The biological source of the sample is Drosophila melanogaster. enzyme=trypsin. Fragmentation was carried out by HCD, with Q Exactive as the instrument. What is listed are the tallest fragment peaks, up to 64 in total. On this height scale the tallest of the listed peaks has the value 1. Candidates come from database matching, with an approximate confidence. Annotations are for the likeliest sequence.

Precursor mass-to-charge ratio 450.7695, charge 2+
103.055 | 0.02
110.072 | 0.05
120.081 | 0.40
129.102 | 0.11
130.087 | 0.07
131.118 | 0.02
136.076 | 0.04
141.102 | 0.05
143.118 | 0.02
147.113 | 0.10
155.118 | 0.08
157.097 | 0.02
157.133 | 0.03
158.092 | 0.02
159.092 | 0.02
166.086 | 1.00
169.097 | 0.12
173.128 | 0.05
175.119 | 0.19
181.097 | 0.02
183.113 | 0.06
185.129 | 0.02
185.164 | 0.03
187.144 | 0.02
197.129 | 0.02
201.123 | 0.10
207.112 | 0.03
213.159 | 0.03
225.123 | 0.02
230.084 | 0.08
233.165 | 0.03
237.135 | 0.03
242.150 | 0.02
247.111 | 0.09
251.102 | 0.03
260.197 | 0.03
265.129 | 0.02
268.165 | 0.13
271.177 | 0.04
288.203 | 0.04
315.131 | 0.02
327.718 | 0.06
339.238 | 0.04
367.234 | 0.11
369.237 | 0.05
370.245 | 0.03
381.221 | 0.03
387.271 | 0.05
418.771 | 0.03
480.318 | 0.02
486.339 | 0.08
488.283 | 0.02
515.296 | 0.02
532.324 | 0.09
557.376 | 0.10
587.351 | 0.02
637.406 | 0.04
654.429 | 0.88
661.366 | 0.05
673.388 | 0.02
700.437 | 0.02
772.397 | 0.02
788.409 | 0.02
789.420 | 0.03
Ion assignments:
ion	m/z
y1	175.119
y2	288.203
y3	387.271
y4	486.339
y5	557.376
y6	654.429
y6++	327.718
b2	247.111
y1-NH3	158.092
y2-NH3	271.177
y3-NH3	370.245
y6-NH3	637.406
b2-CH4SO	183.113
p-CH4SO++	418.771
int PAV	268.165
int PAVV	367.234
int PAVVI	480.318
Call: VM(ox)PAVVIR
Chance of being right: 0.99
Other candidates: none
Chemical formula: C40H73N11O10S
Explained intensity: 38%
Cleavages seen: 6 of 7
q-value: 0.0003